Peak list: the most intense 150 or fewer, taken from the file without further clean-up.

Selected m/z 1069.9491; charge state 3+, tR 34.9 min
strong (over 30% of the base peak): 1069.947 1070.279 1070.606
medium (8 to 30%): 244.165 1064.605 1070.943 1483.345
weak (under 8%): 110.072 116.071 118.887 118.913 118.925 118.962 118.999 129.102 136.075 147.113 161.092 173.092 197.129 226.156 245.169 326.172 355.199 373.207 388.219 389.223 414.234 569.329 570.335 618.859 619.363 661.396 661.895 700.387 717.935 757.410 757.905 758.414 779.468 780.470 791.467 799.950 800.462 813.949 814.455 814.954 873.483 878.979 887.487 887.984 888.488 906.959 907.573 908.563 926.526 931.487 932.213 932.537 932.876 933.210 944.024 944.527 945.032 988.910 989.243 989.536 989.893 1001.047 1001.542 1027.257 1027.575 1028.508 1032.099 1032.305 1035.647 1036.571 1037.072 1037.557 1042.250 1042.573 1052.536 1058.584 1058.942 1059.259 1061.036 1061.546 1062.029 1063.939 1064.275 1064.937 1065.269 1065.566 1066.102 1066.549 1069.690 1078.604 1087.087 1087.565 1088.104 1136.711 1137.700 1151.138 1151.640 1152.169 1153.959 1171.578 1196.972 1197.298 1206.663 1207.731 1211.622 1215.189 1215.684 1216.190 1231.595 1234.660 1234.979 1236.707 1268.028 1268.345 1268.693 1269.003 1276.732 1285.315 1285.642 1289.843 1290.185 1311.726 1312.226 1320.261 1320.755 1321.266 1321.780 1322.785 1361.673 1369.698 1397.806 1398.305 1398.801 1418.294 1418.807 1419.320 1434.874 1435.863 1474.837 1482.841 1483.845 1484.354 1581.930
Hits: {"KLGDKRPAAEAVYNLFINATKKPLPVEPK": "near certain"}
Formula: C148H243N39O40
Theoretical neutral mass: 3206.8180 Da
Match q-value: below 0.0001
From protein: Tetratricopeptide TPR_2 repeat protein (Amuc_0544, B2UP12)
Protein positions: 608-636
Neutral mass: 3206.825 Da
Order not fixed by the main ion series: K1-D4, K5-V12, P23-L24, P25-V26
Explained peaks: y1-H2O at 129.10 | immonium Y at 136.08 | y1 at 147.11 | int(AT) at 173.09 | int(PV) at 197.13 | y2-H2O at 226.16 | y2 at 244.17 | y2 iso1 at 245.17 | int(PVE) at 326.17 | y3-H2O at 355.20 | y3 at 373.21 | b4 at 414.23 | y5 at 569.33 | y5 iso1 at 570.34 | b12^2 at 618.86 | b12^2 iso1 at 619.36 | y12^2 at 661.40 | y12^2 iso1 at 661.90 | b13^2 at 700.39 | y13^2 at 717.94 | b14^2 at 757.41 | y7 at 779.47 | y7 iso1 at 780.47 | y14^2 at 791.47 | b15^2 at 813.95 | b15^2 iso1 at 814.46 | b15^2 iso2 at 814.95 | b16-NH3^2 at 878.98 | b16^2 at 887.49 | b16^2 iso1 at 887.98 | b16^2 iso2 at 888.49 | y8 at 907.57 | b17^2 at 944.02 | b17^2 iso1 at 944.53 | b17^2 iso2 at 945.03 | b18^2 at 1001.05 | b18^2 iso1 at 1001.54 | b19-H2O^2 at 1027.58 | y9 at 1035.65 | b19^2 at 1036.57 | b19^2 iso1 at 1037.07 | p-H2O^3 at 1063.94 | p-NH3^3 at 1064.28 | p-NH3^3 iso1 at 1064.61 | p-NH3^3 iso2 at 1064.94 | p-NH3^3 iso3 at 1065.27 | p^3 at 1069.95 | p^3 iso1 at 1070.28 | p^3 iso2 at 1070.61 | p^3 iso3 at 1070.94 | b20^2 at 1087.09 | y10 at 1136.71 | b21^2 at 1151.14 | b21^2 iso1 at 1151.64 | b22-NH3^2 at 1206.66 | y11 at 1207.73 | b22^2 at 1215.19 | b22^2 iso1 at 1215.68 | b22^2 iso2 at 1216.19 | b12 at 1236.71 | b24-NH3^2 at 1311.73 | b24-NH3^2 iso1 at 1312.23 | b24^2 at 1320.26 | b24^2 iso1 at 1320.76 | b24^2 iso2 at 1321.27 | y12 at 1321.78 | y12 iso1 at 1322.79 | y25^2 at 1397.81 | y25^2 iso1 at 1398.31 | y25^2 iso2 at 1398.80 | b26^2 at 1418.29 | b26^2 iso1 at 1418.81 | b26^2 iso2 at 1419.32 | y13 at 1434.87 | y27-H2O^2 at 1474.84 | b27^2 at 1482.84 | b27^2 iso1 at 1483.35 | b27^2 iso2 at 1483.85 | b27^2 iso3 at 1484.35 | y14 at 1581.93

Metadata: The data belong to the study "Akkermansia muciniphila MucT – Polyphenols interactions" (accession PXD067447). Organism: Akkermansia muciniphila ATCC BAA-835. Recorded for this sample: strain: MucT (ATCC BAA-835); material: cells; medium: basal medium; treatment: vehicle control; time: 12 h. The sample was digested using trypsin. Which instrument and fragmentation? Orbitrap Exploris 480 and HCD.